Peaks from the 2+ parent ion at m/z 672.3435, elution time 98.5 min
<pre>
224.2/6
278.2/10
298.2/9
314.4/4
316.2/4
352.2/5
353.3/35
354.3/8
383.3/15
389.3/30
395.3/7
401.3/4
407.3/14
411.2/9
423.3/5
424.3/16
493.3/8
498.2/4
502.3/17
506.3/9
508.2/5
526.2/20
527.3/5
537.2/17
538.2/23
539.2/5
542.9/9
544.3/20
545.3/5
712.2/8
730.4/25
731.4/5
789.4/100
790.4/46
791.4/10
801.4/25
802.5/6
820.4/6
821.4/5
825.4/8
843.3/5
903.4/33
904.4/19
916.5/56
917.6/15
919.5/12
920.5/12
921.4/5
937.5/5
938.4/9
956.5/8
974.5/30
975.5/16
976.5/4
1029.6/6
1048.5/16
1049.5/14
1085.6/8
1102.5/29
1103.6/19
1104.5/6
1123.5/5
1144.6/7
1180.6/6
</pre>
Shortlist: {"QLQANPWVEMK": 0.99}
Monoisotopic mass: 1342.6704 Da
Error: +1.6 ppm
Source protein: Small ribosomal subunit protein bS1 (B9G79_13300, A0A1Z3NDI2)
Residues: 354-364
Residues whose order the peaks leave open: Q1-L2, P6-W7, M10-K11
Peak annotations:
- b2-H2O, 224.2
- y2, 278.2
- b3-H2O, 352.2
- b3-NH3, 353.3
- b3-NH3 iso1, 354.3
- y3-H2O, 389.3
- y6 2+, 395.3
- y3, 407.3
- b4-H2O, 423.3
- b4-NH3, 424.3
- y4, 506.3
- b5-H2O, 537.2
- b5-NH3, 538.2
- b5-NH3 iso1, 539.2
- y9-H2O 2+, 542.9
- y6, 789.4
- y6 iso1, 790.4
- b7-H2O, 820.4
- y7, 903.4
- y7 iso1, 904.4
- b8-H2O, 919.5
- b8-NH3, 920.5
- b8-NH3 iso1, 921.4
- b8, 937.5
- y8-H2O, 956.5
- y8, 974.5
- y8 iso1, 975.5
- b9-H2O, 1048.5
- y9-NH3, 1085.6
- y9, 1102.5
- y9 iso1, 1103.6
- b10-NH3, 1180.6

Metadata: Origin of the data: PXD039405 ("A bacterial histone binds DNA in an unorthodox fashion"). Sample details: organism: Bdellovibrio bacteriovorus; material: cells; extract: sucrose gradient top fraction (soluble cytosolic proteins); method: LTQ Orbitrap Velos, CID, 120 min stepped gradient. Protease for the digest: trypsin. Fragmentation method: CID. Fragment tolerance: 0.5 m/z.